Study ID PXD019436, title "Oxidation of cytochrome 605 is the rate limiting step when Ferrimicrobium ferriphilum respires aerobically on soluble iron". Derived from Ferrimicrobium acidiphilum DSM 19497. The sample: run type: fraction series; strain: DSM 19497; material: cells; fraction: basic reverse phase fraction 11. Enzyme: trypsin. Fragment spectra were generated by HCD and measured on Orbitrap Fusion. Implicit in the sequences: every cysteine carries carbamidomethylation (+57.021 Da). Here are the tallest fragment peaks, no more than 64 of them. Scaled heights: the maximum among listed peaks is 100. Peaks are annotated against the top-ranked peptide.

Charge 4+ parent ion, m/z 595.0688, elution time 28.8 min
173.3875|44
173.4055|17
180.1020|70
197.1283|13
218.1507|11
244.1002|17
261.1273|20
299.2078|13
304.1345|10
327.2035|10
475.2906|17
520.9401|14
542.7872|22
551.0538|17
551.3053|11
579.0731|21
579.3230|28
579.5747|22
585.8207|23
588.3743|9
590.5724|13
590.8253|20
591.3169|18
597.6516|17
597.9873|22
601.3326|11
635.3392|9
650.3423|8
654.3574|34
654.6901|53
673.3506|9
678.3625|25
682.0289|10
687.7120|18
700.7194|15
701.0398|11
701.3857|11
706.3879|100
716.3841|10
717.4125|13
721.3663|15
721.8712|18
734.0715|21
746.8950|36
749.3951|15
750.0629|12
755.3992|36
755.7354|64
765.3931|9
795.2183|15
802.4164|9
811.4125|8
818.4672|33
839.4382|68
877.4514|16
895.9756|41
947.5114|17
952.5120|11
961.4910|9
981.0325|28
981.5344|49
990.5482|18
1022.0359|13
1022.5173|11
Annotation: y2 +AK at 218.1507 | y5 +ASV at 475.2906 | y6 +I at 588.3743 | y7 +E at 717.4125 | y8 +T at 818.4672 | y9 +E at 947.5114 | y10^2 +H at 542.7872 | y13^2 +GTI at 678.3625 | y14^2 +H at 746.8950 | y16^2 +GQ at 839.4382 | y17^2 +L at 895.9756 | y17^3 at 597.6516 | y18^2 +L at 952.5120 | y19^2 +G at 981.0325 | y19^3 at 654.3574 | y21^3 +GV at 706.3879 | y22^3 +M(ox) at 755.3992 | b2 +IM(ox) at 261.1273 | y3-H2O at 299.2078 | y15-NH3^2 at 802.4164 | b2-CH4SO at 197.1283 | b20-H2O^2 at 1022.0359 | b20-NH3^2 at 1022.5173 | prec-CH4SO^4 at 579.0731 | prec-H2O^4 at 590.5724 | int(M(ox)GV) at 304.1345 | int(GVGL) at 327.2035 | prec-CH4SO^4 isotope at 579.3230 | prec-CH4SO^4 2nd isotope at 579.5747 | prec-H2O^4 isotope at 590.8253 | y17^3 isotope at 597.9873 | y19^3 isotope at 654.6901 | y22^3 isotope at 755.7354 | y19^2 isotope at 981.5344
Candidate: IM(ox)GVGLLGQHGTIHETEIASVAK - 99%
Modifications: oxidation on M2
Theoretical neutral mass: 2376.2471 Da
Share of listed intensity explained: 65%
Bonds covered: 15 of 22
From protein: D-alanyl-D-alanine carboxypeptidase (FEAC_08450, A0A0D8FWD0)
Observed mass: 2376.246 Da
Order not fixed by the main ion series: G3-V4, G8-Q9, G11-I13, A19-V21, A22-K23